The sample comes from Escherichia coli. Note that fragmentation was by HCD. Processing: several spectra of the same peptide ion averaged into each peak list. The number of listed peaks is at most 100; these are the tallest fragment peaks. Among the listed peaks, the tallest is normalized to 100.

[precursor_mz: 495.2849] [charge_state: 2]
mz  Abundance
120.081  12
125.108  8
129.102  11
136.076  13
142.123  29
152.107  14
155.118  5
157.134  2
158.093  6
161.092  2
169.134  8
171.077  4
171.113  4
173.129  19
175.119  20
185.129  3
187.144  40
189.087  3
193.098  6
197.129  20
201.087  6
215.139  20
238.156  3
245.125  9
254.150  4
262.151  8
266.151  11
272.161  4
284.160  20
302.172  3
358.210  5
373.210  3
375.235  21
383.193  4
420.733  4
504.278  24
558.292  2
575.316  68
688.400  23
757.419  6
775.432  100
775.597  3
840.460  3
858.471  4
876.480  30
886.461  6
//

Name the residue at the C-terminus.
Arginine, written R.

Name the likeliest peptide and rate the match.
LTSLAELSR (firm)

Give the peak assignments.
175.119 (y(1)), 262.151 (y(2)), 375.235 (y(3)), 504.278 (y(4)), 575.316 (y(5)), 688.400 (y(6)), 775.432 (y(7)), 876.480 (y(8)), 215.139 (b(2)), 302.172 (b(3)), 158.093 (y(1)-NH3), 245.125 (y(2)-NH3), 358.210 (y(3)-NH3), 558.292 (y(5)-NH3), 757.419 (y(7)-H2O), 858.471 (y(8)-H2O), 197.129 (b(2)-H2O), 284.160 (b(3)-H2O), 187.144 (a(2)), 157.134 (internal LA-CO), 161.092 (internal TS-CO), 171.077 (internal TS-H2O), 185.129 (internal LA), 189.087 (internal TS), 201.087 (internal AE), 254.150 (internal SLA-H2O), 272.161 (internal SLA), 373.210 (internal TSLA)

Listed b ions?
b2 and b3.

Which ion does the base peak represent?
Identity of m/z 775.432: y(7) - the last 7 residues (SLAELSR), charge 1+.